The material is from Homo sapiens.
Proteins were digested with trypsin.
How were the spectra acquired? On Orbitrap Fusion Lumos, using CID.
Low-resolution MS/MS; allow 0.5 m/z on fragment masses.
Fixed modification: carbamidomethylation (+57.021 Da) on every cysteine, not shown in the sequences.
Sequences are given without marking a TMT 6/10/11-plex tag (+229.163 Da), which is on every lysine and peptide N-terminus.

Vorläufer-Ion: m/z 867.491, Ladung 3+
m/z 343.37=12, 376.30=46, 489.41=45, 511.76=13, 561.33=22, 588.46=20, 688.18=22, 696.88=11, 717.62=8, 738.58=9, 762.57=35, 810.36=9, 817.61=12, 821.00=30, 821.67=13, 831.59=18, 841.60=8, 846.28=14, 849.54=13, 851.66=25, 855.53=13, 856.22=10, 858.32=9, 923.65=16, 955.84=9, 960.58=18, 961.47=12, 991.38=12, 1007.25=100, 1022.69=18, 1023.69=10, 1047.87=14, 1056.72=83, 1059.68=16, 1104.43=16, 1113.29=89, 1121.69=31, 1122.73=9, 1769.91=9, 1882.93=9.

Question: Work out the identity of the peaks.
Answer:
- y1 +K, 376.30
- y2 +I, 489.41
- y3 +V, 588.46
- y4 +E, 717.62
- y5 +N, 831.59
- y6 +E, 960.58
- y7 +V, 1059.68
- b1 +I, 343.37
- b6, 923.65
- b7 +V, 1022.69
- b8 +V, 1121.69
- b13(2+), 821.00
- b14 +E, 1769.91
- b16(2+) +NE, 1007.25
- b17(2+) +V, 1056.72
- b18(2+) +I, 1113.29
- b11-H2O(2+), 696.88
- b12-H2O(2+), 762.57
- b17-H2O(2+), 1047.87
- b18-H2O(2+), 1104.43
- y6 13C, 961.47
- b7 13C, 1023.69
- b8 13C, 1122.73

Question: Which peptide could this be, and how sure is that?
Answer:
  IPEQIIVVDSSMVENEVIK [firm, 99%]

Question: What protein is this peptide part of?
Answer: General transcription factor 3C polypeptide 1 (GTF3C1, Q12789), residues 1586 to 1604.

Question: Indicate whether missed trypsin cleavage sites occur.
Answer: Zero missed sites.

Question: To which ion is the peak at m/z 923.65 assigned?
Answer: The identity of the m/z 923.65 peak is b6: the first 6 residues (IPEQII), charge 1+.